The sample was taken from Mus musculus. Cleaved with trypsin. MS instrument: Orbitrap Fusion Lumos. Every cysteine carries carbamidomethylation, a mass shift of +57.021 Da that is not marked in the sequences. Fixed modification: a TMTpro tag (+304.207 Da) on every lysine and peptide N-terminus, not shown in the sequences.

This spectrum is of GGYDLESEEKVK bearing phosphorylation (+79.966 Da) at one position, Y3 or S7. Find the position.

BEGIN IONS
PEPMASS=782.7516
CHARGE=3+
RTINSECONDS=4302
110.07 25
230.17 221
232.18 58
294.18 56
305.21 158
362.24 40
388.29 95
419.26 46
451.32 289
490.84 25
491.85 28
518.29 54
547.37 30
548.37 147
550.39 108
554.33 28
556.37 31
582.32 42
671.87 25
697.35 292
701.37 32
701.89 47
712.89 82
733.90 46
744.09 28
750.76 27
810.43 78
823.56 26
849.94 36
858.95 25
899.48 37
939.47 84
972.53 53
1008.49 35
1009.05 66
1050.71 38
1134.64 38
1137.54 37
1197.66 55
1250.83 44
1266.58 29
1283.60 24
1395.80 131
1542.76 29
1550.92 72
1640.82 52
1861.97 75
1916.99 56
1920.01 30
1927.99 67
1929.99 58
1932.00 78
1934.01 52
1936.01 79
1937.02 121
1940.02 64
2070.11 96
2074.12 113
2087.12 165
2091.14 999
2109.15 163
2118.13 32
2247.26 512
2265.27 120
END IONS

Site: S7. Peptide: GGYDLES[Phospho]EEKVK. On the basis of b3 at 582.32, b4 at 697.35 and b5 at 810.43, the site that fits is S7, not Y3.

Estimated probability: 99%
Explained peaks:
| m/z | ion |
|---|---|
| 451.32 | y1 |
| 550.39 | y2 |
| 491.85 | y3++ |
| 556.37 | y4++ |
| 1927.99 | y10 |
| 362.24 | b1 |
| 419.26 | b2 |
| 582.32 | b3 |
| 697.35 | b4 |
| 810.43 | b5 |
| 939.47 | b6 |
| 547.37 | y4-H2O++ |
| 1008.49 | b7-H3PO4 |
| 1137.54 | b8-H3PO4 |
| 1266.58 | b9-H3PO4 |
| 849.94 | b10-H3PO4++ |
| 899.48 | b11-H3PO4++ |
| 554.33 | a3 |
| 305.21 | intact tag |